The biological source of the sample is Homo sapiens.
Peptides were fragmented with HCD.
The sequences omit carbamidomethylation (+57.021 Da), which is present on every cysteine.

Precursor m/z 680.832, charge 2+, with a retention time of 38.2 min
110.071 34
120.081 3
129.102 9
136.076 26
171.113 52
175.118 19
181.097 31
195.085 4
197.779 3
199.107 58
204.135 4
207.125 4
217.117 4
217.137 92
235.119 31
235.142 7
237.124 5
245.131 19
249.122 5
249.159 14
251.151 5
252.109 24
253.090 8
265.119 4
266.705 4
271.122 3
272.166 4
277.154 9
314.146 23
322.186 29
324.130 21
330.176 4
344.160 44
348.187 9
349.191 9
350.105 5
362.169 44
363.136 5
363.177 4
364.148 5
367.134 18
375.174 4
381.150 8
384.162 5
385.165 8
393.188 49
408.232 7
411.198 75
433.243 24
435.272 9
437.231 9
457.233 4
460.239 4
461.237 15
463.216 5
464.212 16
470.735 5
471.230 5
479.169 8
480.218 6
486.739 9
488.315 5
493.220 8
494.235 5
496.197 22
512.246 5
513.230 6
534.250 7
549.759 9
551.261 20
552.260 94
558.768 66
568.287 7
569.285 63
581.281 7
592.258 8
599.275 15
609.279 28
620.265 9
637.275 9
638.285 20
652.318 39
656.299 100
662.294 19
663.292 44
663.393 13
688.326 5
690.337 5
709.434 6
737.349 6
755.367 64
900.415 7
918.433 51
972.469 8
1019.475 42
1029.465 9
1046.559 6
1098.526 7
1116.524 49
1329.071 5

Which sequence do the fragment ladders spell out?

Neutral mass 1359.649 Da (precursor m/z 680.832, 2+).

Starting from water plus a proton (19.018), the y series reads from the C-terminus:
y 314.146: +295.128 = an unassigned stretch
y 411.198: +97.052 = P
y 512.246: +101.048 = T
y 599.275: +87.029 = S
y 656.299: +57.024 = G
y 755.367: +99.068 = V
y 918.433: +163.066 = Y
y 1019.475: +101.042 = T
y 1116.524: +97.049 = P
MH+ minus the last y ion: 244.13 = a gap (could be F + P, or L/I + M, in either order)

The steps fix <gap 244.13>PTYVGSTP<gap 295.128>, where a mass stands for residues that they leave open.

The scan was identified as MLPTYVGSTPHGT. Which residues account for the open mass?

244.13 = ML (calculated 244.125)
295.128 = HGT (calculated 295.128)
Calculated mass 1359.649 Da; observed 1359.649 Da.

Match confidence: almost certain
Fragment annotation: 110.071 imm H, 136.076 imm Y, 171.113 internal PT-CO, 181.097 internal PT-H2O, 195.085 internal HG, 199.107 internal PT, 207.125 internal PH-CO, 217.137 a2, 235.119 internal PH, 237.124 internal TY-CO, 245.131 b2, 265.119 internal TY, 314.146 y3, 344.160 internal PTY-H2O, 362.169 internal PTY, 393.188 y4-H2O, 411.198 y4, 461.237 internal PTYV, 494.235 y5-H2O, 512.246 y5, 549.759 y11-H2O^2, 558.768 y11^2, 599.275 y6, 638.285 y7-H2O, 656.299 y7, 755.367 y8, 900.415 y9-H2O, 918.433 y9, 1019.475 y10, 1098.526 y11-H2O, 1116.524 y11